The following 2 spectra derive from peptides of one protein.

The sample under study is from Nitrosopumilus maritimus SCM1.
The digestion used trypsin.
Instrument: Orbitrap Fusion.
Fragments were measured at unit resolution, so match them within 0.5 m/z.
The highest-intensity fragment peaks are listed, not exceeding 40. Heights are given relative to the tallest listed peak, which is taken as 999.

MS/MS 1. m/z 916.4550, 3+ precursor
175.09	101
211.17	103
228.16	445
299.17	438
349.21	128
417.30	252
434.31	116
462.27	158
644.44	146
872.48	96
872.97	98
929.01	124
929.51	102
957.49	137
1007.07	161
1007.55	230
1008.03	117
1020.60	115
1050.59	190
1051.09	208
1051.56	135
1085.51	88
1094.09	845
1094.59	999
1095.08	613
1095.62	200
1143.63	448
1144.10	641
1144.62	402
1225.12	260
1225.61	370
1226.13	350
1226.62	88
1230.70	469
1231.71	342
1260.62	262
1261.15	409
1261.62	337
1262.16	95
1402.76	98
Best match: LNAYVSSGVLSC(cam)HEPINFDQVLER (prob. 99%)
Peak labels: 175.09 is y1; 417.30 is y3; 644.44 is y5; 1020.60 is y8; 1230.70 is y10; 872.48 is y14^2; 929.01 is y15^2; 1007.07 is y17^2; 1050.59 is y18^2; 1094.09 is y19^2; 1143.63 is y20^2; 1225.12 is y21^2; 1260.62 is y22^2; 228.16 is b2; 299.17 is b3; 462.27 is b4; 211.17 is b2-NH3; 434.31 is a4; 1085.51 is y19-NH3^2 or y19-H2O^2; 1231.71 is y10 13C

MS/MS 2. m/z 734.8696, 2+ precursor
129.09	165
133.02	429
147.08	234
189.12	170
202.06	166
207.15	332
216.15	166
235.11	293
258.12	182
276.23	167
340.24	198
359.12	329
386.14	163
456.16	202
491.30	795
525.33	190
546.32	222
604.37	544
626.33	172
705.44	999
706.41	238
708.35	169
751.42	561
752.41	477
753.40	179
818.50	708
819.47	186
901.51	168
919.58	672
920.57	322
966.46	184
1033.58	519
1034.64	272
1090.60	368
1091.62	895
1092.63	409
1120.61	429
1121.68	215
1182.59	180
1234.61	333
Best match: FSNSNTLTLSQEK (prob. 99%)
Peak labels: 147.08 is y1; 276.23 is y2; 491.30 is y4; 604.37 is y5; 705.44 is y6; 818.50 is y7; 919.58 is y8; 1033.58 is y9; 1120.61 is y10; 1234.61 is y11; 235.11 is b2; 129.09 is y1-H2O; 258.12 is y2-H2O; 386.14 is y3-H2O; 901.51 is y8-H2O; 207.15 is a2; 706.41 is y6 13C; 819.47 is y7 13C; 920.57 is y8 13C; 1034.64 is y9 13C; 1121.68 is y10 13C

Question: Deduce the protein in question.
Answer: Adenine deaminase (ade, A9A5Z6).

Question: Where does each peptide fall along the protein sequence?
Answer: FSNSNTLTLSQEK (137-149), LNAYVSSGVLSCHEPINFDQVLER (202-225).

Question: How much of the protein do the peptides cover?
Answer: Residue count: 37 covered of 571 total (6%).